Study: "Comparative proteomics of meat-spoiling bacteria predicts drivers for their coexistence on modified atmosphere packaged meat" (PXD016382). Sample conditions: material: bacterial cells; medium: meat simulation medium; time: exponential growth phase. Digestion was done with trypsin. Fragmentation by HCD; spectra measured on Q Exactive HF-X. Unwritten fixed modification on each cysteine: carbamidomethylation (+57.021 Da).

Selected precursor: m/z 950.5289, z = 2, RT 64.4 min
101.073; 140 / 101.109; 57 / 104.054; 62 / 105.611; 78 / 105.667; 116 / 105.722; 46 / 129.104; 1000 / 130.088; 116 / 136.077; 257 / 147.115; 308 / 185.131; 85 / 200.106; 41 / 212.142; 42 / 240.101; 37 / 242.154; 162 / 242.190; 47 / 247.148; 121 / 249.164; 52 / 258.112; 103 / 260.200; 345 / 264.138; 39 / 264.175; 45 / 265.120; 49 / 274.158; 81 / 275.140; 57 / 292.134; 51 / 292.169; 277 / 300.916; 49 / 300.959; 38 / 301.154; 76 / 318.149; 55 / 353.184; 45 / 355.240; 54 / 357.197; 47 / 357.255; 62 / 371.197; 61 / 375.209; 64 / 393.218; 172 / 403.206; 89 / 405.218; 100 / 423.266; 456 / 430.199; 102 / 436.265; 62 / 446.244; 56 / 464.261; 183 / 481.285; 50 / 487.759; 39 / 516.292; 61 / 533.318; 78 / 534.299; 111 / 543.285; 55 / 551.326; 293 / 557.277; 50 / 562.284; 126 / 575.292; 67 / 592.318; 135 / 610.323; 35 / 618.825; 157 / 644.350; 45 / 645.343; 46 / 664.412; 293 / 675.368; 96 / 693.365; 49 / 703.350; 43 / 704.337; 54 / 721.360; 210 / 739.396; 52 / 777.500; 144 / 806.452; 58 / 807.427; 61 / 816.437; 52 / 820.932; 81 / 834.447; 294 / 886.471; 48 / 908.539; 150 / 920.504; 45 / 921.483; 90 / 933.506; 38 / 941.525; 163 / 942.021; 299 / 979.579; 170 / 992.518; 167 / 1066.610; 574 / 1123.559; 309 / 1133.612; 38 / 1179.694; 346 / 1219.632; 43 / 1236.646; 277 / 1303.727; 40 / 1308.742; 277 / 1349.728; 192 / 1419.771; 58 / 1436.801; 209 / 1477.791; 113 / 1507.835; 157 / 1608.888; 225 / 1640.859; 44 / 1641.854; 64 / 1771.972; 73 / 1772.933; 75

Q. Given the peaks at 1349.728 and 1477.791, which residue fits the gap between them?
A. The match is glutamine (Q): gap 128.063, residue mass 128.059.

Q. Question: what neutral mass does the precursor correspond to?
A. Result 1899.043 Da; calc: (m/z − 1.00728) × 2.

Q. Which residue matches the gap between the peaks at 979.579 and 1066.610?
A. A residue mass of 87.032, that of serine (S), matches the observed gap of 87.031.

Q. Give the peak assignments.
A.
147.12,y1 +K
260.20,y2 +L
423.27,y3 +Y
551.33,y4 +Q
664.41,y5 +L
777.50,y6 +I
908.54,y7 +M
979.58,y8 +A
1066.61,y9 +S
1179.69,y10 +I
1308.74,y11 +E
1436.80,y12 +Q
1507.84,y13 +A
1608.89,y14 +T
292.17,b2 +KY
393.22,b3 +T
464.26,b4 +A
592.32,b5 +Q
721.36,b6 +E
834.45,b7 +I
921.48,b8 +S
992.52,b9 +A
1123.56,b10 +M
562.28,b10++
1236.65,b11 +I
618.83,b11++
1349.73,b12 +L
675.37,b12++
1477.79,b13 +Q
739.40,b13++
1640.86,b14 +Y
820.93,b14++
129.10,y1-H2O
130.09,y1-NH3
242.19,y2-H2O
533.32,y4-H2O
534.30,y4-NH3
1419.77,y12-NH3
274.16,b2-H2O
275.14,b2-NH3
375.21,b3-H2O
446.24,b4-H2O
575.29,b5-NH3
703.35,b6-H2O
704.34,b6-NH3
816.44,b7-H2O
487.76,b9-H2O++
101.11,a1
264.18,a2
436.27,a4
693.37,a6
806.45,a7
941.53,precursor-H2O++
942.02,precursor-NH3++
200.11,internal-AQ
240.10,internal-QE-H2O
242.15,internal-LQ
258.11,internal-QE
264.14,internal-QY-CO
265.12,internal-YT
292.13,internal-QY
301.15,internal-TAQ
353.18,internal-QEI-H2O
355.24,internal-ILQ
371.20,internal-QEI
403.21,internal-ISAM
405.22,internal-LQY
430.20,internal-TAQE
101.07,Imm-Q
104.05,Imm-M
136.08,Imm-Y
1641.85,b14 isotope

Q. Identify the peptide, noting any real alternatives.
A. KYTAQEISAMILQYLK
Match confidence: 0.99